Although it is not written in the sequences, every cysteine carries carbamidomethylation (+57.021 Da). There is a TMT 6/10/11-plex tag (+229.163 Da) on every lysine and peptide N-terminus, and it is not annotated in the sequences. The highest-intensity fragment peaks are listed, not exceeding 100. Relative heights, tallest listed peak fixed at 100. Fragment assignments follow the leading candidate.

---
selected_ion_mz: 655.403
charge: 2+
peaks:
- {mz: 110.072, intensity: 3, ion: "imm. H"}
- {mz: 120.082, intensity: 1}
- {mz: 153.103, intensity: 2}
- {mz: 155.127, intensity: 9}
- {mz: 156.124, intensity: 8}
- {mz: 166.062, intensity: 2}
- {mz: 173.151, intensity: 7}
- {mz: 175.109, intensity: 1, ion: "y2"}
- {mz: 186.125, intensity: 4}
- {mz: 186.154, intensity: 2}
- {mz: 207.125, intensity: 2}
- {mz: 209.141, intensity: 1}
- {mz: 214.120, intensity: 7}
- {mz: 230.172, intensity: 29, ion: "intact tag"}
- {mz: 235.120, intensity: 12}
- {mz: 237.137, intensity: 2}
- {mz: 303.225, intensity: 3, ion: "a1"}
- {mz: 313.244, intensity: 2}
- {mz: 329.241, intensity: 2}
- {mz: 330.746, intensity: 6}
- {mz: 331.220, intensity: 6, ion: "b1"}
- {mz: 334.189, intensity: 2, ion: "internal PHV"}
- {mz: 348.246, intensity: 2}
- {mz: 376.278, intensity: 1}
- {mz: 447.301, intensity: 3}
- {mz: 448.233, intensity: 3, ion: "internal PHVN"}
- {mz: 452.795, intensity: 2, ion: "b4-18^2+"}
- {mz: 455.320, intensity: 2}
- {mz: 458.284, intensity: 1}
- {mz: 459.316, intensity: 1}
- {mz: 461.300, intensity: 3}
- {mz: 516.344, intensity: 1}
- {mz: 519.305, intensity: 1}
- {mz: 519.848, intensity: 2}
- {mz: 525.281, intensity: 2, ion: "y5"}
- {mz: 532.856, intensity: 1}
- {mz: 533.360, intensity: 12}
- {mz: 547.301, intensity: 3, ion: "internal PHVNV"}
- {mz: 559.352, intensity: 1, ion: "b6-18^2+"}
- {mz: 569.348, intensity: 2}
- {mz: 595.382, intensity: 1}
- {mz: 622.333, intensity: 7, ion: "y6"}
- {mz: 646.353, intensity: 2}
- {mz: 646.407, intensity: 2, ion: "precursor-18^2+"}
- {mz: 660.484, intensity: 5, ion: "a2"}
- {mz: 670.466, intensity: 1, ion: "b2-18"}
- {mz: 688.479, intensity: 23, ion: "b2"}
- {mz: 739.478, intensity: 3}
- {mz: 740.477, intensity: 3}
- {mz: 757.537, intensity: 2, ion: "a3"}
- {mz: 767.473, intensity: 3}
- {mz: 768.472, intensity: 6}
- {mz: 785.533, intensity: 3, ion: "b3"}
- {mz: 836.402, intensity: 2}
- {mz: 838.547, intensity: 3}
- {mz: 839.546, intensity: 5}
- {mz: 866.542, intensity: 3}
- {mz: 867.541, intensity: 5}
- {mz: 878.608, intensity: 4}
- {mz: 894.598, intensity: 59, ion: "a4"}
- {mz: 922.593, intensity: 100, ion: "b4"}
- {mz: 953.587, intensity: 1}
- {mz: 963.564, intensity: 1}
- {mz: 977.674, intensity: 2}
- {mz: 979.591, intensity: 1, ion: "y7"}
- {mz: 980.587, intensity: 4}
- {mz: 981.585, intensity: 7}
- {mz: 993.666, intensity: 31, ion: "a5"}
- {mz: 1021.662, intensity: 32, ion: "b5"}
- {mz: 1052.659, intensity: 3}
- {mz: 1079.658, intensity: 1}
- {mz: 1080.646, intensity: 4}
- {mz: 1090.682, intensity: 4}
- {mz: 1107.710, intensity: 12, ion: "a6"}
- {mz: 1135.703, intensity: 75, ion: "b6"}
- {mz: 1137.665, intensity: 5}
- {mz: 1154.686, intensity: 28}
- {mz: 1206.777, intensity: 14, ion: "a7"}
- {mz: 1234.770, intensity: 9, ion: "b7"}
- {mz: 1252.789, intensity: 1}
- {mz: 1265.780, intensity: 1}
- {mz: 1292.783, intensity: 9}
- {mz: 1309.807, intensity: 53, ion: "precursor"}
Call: TKPHVNVG (confidence 0.99)
Calculated monoisotopic mass: 1308.7920 Da
Organism: Cupriavidus necator
Precursor neutral mass: 1308.791 Da
Termini: one end was not made by the enzyme
Order not fixed by the main ion series: none

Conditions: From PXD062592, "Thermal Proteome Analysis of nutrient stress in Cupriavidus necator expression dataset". The sample material stems from Cupriavidus necator H16. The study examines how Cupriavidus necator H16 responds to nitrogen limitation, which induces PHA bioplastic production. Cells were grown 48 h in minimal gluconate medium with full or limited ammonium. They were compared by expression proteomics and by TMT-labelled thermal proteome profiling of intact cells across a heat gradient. Sample conditions: strain: H16; material: cells. Peptides were produced with trypsin as the protease. Tandem mass spectra were obtained on Q Exactive. These are deconvoluted peaks, so an ion of higher charge, the precursor included, can appear at its 1+ m/z.